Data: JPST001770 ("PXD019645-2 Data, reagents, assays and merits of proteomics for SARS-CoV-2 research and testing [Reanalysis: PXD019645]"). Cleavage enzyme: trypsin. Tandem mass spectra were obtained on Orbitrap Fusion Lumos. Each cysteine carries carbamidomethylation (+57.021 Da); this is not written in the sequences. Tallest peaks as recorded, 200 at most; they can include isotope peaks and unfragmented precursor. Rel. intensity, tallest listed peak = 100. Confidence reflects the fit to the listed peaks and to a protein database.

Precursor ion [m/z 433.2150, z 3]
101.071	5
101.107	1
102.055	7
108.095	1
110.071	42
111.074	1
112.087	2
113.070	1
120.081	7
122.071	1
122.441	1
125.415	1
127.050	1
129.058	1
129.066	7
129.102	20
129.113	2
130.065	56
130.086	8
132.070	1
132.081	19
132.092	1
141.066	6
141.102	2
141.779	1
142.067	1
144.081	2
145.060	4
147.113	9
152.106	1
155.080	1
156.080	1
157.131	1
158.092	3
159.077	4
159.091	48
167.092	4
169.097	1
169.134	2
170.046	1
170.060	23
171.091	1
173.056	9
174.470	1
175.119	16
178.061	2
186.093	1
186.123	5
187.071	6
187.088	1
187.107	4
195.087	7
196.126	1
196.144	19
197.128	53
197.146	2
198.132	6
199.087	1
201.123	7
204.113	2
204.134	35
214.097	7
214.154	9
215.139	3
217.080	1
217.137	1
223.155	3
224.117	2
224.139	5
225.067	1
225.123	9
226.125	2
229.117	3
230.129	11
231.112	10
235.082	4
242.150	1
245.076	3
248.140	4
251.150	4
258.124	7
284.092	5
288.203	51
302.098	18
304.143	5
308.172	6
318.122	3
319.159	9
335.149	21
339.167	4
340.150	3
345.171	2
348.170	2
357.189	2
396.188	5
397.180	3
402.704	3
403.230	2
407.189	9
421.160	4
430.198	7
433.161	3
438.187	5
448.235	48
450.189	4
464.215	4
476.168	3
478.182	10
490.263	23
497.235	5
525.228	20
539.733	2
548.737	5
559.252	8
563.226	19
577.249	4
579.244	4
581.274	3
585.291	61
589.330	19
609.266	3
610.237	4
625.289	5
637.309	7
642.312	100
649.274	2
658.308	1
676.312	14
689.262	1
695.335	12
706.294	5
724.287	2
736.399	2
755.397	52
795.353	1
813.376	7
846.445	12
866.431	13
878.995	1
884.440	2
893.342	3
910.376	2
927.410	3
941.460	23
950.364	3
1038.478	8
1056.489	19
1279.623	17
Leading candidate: QLDGELGHLCR [99%]
Modified residues: only the fixed ones; Theoretical neutral mass: 1296.6245 Da; Mass error: -1.0 ppm; Share of listed intensity explained: 40%; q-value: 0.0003; Observed mass: 1296.623 Da; Order not fixed by the main ion series: Q1-L2
Peaks accounted for: 101.071 is a1 | 102.055 is imm E | 110.071 is imm H | 111.074 is imm H isotope | 112.087 is imm R-NH3 | 129.113 is imm R | 158.092 is y1-NH3 | 175.119 is y1 | 214.154 is a2 | 224.139 is b2-H2O | 225.123 is b2-NH3 | 226.125 is b2-NH3 isotope | 242.150 is b2 | 302.098 is internal DGE | 308.172 is internal LGH | 318.122 is y2-NH3 | 335.149 is y2 | 339.167 is b3-H2O | 340.150 is b3-NH3 | 396.188 is b4-H2O | 448.235 is y3 | 525.228 is b5-H2O | 585.291 is y4 | 625.289 is y5-NH3 | 642.312 is y5 | 695.335 is b7-H2O | 755.397 is y6 | 866.431 is y7-H2O | 884.440 is y7 | 941.460 is y8 | 1038.478 is y9-H2O | 1056.489 is y9